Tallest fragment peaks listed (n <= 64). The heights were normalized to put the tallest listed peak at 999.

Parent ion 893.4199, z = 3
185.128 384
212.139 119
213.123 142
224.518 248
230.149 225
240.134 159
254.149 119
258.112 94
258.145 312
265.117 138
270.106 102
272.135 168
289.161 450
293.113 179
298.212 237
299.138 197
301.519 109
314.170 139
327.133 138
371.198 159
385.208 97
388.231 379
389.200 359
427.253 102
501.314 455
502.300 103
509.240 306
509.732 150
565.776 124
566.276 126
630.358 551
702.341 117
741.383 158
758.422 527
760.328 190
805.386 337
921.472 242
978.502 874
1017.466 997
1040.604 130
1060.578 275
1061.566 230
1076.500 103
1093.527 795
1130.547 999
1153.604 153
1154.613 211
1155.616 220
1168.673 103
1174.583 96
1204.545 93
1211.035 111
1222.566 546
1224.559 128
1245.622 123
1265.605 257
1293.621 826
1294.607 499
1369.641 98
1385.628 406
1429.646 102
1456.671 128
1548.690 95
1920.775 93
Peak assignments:
230.149  a2
240.134  b2-18
258.145  b2
265.117  internal YE-28
272.135  y2-17
289.161  y2
293.113  internal YE
299.138  internal YY-28
327.133  internal YY
371.198  y3-17
388.231  y3
501.314  y4
509.240  b8^2
565.776  b9^2
566.276  b9^2 13C
630.358  y5
741.383  y6-17
758.422  y6
805.386  b6
921.472  y7
978.502  y8
1017.466  b8
1076.500  y9-17
1093.527  y9
1130.547  b9
1204.545  y10-18
1211.035  y19^2
1222.566  y10
1293.621  b10
1385.628  y11
1456.671  b11
1548.690  y12
Ranked matches:
- [Carbamidomethyl]-VTFERDPDLYYEDGYQELVNR | 0.70
Neutral mass: 2677.238 Da

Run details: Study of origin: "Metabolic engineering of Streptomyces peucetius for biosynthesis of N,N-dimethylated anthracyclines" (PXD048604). The specimen is from Streptomyces peucetius subsp. caesius. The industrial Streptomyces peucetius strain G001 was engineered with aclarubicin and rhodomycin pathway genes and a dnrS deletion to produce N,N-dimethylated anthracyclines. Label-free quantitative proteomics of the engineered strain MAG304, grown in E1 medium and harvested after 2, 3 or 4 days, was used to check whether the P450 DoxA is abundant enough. Proteins were proteolysed with trypsin. Instrument used: Q Exactive HF. Fragmentation used: HCD.